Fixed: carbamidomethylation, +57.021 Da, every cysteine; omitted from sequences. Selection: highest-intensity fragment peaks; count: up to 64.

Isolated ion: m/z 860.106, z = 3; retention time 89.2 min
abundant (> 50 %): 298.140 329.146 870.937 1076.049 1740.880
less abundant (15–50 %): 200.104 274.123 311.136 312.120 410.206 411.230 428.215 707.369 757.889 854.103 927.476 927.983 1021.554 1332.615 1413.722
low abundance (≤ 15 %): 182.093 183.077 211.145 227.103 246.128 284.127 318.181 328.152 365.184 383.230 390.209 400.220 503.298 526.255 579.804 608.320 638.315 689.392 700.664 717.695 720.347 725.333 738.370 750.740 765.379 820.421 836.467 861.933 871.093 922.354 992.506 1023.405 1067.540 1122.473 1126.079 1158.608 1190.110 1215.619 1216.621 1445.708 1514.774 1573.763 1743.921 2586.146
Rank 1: QAEVPAEIPETPTGHGQFSVLSQR 99%
Modified residues: none; Observed mass: 2577.296 Da; Order not fixed by the main ion series: Q1-A2, P5-E7, P9-E10, P12-T13, G16-Q17, S19-V20, S22-R24
Assigned peaks: 182.093 b(2)-H2O, 183.077 b(2)-NH3, 200.104 b(2), 211.145 internal-IP, 227.103 internal-PE, 298.140 internal-PAE, 311.136 b(3)-H2O, 312.120 b(3)-NH3, 328.152 internal-PET, 329.146 b(3), 390.209 y(3), 400.220 a(4), 410.206 b(4)-H2O, 428.215 b(4), 503.298 y(4), 526.255 internal-PETPT, 579.804 y(10)++, 608.320 y(11)++, 689.392 y(6), 707.369 y(13)++, 725.333 b(7), 757.889 y(14)++, 820.421 b(8)-H2O, 836.467 y(7), 854.103 precursor-H2O+++, 861.933 y(16)-H2O++, 870.937 y(16)++, 927.476 y(17)++, 927.983 y(17)++ isotope, 1021.554 y(9), 1067.540 y(20)-NH3++, 1076.049 y(20)++, 1158.608 y(10), 1190.110 y(22)++, 1215.619 y(11), 1216.621 y(23)-H2O++, 1413.722 y(13), 1514.774 y(14), 1740.880 y(16)

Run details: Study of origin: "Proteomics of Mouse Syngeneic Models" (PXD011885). Sample source (organism): Mus musculus. Experimental condition: strain: EL4; tumor type: T cell lymphoma; extract: membrane-enriched fraction. Enzymatic digestion was performed using trypsin. Instrument used: Q Exactive. Fragmentation used: HCD.